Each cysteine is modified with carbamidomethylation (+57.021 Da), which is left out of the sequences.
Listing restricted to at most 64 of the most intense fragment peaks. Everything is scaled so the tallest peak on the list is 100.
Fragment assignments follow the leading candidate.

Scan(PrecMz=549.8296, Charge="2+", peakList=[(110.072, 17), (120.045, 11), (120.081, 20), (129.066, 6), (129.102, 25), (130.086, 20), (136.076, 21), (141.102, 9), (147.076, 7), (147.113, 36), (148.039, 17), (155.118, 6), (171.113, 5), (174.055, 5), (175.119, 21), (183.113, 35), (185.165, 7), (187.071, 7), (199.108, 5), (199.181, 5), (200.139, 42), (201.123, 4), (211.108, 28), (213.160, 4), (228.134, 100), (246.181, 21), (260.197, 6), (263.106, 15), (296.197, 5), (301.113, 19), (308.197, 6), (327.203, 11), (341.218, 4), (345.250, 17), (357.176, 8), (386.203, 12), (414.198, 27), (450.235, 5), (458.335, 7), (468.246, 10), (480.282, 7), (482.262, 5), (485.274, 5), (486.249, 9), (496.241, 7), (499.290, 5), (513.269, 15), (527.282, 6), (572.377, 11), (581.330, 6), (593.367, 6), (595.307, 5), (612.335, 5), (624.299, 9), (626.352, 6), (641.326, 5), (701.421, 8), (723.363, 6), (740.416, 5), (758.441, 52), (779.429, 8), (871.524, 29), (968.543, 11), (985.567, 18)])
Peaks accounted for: b2 228.134 | y7 758.441 | a2 200.139 | y1 147.113 | y8 871.524 | b2-17 211.108 | internal NLGE 414.198 | y1-18 129.102 | y2 246.181 | y1-17 130.086 | internal GEN 301.113 | y9 985.567 | y3 345.250 | internal NLV 327.203 | y5 572.377 | y9-17 968.543 | b6-17 624.299 | internal ENL 357.176 | y6 701.421 | y4 458.335 | internal LV-28 185.165 | internal GE 187.071 | b5 527.282 | a5 499.290 | b6 641.326 | internal LG 171.113 | internal LV 213.160 | b3 341.218
First choice: INLGENLVVK [0.99]
Modified residues: none
Formula: C49H87N13O15
Share of listed intensity explained: 61%
Bond coverage: 9 of 9
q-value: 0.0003
Protein match: UPF0415 protein C7orf25 homolog (LOC118268094, A0A9R0EJS1)
Protein positions: 15-24
Species: Spodoptera frugiperda

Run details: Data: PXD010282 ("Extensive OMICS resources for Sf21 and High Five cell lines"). Species listed for the study: Spodoptera frugiperda and Trichoplusia ni. Proteins were proteolysed with trypsin. Where isotope peaks gave a fragment's charge, it was converted to its singly charged m/z.